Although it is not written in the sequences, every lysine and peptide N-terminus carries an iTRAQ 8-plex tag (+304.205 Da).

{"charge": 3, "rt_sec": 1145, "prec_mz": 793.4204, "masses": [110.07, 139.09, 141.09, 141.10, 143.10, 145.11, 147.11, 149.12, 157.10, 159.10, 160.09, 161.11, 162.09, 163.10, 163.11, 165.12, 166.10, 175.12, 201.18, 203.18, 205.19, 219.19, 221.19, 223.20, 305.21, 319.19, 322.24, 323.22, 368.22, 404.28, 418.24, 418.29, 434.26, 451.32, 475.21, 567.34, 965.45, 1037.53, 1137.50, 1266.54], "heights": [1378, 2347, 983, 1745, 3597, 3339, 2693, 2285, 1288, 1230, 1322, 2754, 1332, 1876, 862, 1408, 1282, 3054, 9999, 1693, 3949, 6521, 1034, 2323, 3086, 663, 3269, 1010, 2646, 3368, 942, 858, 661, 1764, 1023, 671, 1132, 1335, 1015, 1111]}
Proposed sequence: VYKIEGDETSTEAATR
Confidence in the match: high, 90%
Modified residues: only the fixed ones; Error: -8.1 ppm; Share of listed intensity explained: 17%; Backbone bonds with an ion: 7 of 15; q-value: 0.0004; Protein match: DNA-directed RNA polymerases I, II, and III subunit RPABC3 (A0A3Q1FWX9); Position in protein: 96-111; Protein's organism: Acanthochromis polyacanthus; Measured neutral mass: 2377.239 Da; Residues whose order the peaks leave open: K3-I4, G6-D7, E8-E12, A13-T15
Fragment matches: b1+ 404.28, cleaved tag 305.21, y1+ 175.12, y9+ 965.45, y12+ 1266.54, y11+ 1137.50, y4+ 418.24, b2+ 567.34

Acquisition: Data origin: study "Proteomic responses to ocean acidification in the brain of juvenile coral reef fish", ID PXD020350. Sampled organism(s): Acanthochromis polyacanthus. Experimental condition: material: whole brain; time: juvenile, 5 weeks old; extract: protein, tryptic peptides, SCX fractionated; mixed channels: control and elevated CO2 (short-term, long-term, inter-generational) for sensitive and tolerant parental phenotypes. The enzyme used for digestion was trypsin. Measured on Q Exactive HF.